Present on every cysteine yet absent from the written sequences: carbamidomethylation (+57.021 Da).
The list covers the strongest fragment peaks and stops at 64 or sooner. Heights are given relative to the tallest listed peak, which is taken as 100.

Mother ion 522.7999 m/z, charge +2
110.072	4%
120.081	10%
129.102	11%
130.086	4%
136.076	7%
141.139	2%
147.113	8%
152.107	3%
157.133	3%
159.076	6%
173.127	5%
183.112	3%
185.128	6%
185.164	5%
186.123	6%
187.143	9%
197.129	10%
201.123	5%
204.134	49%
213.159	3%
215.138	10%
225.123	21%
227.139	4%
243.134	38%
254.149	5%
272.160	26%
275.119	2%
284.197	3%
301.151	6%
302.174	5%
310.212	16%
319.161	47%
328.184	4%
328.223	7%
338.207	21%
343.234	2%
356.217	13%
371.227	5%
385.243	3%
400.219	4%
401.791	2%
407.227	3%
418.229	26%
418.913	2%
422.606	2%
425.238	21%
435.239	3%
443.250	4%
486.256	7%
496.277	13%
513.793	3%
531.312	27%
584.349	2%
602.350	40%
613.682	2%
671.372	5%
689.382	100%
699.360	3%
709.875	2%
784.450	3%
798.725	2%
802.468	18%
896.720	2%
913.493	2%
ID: (fo)-LTLSALVDGK - likely, 80% or LT(fo)LSALVDGK - unlikely, 10%
These differ only in where the modification sits.
Neutral mass: 1043.585 Da
Fragment matches (first sequence): y1 = 147.113; y2 = 204.134; y3 = 319.161; y4 = 418.229; y5 = 531.312; y6 = 602.350; y7 = 689.382; y8 = 802.468; b2 = 243.134; b3 = 356.217; b4 = 443.250; y1-H2O = 129.102; y1-NH3 = 130.086; y2-H2O = 186.123; y3-H2O = 301.151; y4-H2O = 400.219; y7-H2O = 671.372; y8-H2O = 784.450; b2-H2O = 225.123; b3-H2O = 338.207; b4-H2O = 425.238; b5-H2O = 496.277; a2 = 215.138; a3 = 328.223; p-H2O 2+ = 513.793; int(AL-CO) = 157.133; int(SA) = 159.076; int(LS-CO) = 173.127; int(LS-H2O) = 183.112; int(AL) = 185.128; int(LV-CO) = 185.164; int(LS) = 201.123; int(LV) = 213.159; int(LSA-H2O) = 254.149; int(LSA) = 272.160; int(ALV) = 284.197; int(LVD) = 328.184; int(SALV) = 371.227; int(LSAL) = 385.243

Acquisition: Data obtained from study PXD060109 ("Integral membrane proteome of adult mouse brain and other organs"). The sample was obtained from Mus musculus. Experimental condition: genotype: wild type; material: spleen; extract: integral membrane fraction (carbonate-extracted); time: adult. Cleaved with trypsin.